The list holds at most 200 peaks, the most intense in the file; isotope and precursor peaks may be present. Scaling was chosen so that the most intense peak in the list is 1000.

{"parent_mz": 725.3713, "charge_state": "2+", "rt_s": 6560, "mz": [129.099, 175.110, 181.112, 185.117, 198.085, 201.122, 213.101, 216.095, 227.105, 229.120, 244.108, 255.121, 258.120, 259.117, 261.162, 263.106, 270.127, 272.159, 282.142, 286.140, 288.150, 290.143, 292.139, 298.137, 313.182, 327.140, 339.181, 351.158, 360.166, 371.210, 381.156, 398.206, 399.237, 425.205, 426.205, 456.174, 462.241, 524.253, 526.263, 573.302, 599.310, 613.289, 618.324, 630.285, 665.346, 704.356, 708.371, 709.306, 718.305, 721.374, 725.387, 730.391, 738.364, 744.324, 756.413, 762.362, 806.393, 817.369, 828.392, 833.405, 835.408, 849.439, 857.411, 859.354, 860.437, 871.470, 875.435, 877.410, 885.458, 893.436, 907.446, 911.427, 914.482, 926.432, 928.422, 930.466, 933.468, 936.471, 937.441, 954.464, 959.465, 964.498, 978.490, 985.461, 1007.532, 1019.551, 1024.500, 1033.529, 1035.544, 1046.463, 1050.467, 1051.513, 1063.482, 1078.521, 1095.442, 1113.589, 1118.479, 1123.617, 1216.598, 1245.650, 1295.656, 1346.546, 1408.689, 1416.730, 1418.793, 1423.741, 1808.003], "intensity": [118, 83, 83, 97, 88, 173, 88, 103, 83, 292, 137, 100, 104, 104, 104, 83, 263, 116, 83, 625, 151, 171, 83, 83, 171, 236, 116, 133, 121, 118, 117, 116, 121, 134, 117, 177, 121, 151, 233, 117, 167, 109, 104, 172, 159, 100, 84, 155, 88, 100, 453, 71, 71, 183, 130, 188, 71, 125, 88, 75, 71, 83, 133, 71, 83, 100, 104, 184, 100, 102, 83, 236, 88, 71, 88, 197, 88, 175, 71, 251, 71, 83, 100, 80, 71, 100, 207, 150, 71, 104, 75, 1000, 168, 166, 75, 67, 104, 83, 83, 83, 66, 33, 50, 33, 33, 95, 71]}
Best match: DIGLPPINPQDDR
Estimated probability: 0.99
Elemental formula: C62H100N18O22
Intensity explained: 25%
Neutral mass: 1448.728 Da
Fragment ions: {"290.143": "y(2) +DR", "630.285": "y(5) +PQD", "744.324": "y(6) +N", "857.411": "y(7) +I", "954.464": "y(8) +P", "1051.513": "y(9) +P", "526.263": "y(9)^2+", "229.120": "b(2) +DI", "286.140": "b(3) +G", "937.441": "y(8)-NH3", "201.122": "a(2)", "456.174": "int(PQDD)"}

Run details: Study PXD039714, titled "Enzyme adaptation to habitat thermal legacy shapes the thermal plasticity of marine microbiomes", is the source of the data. Recorded for this sample: organism: marine sediment microbial community; material: marine sediment proteome. The proteins underwent trypsin digestion. Instrument used: TripleTOF 5600.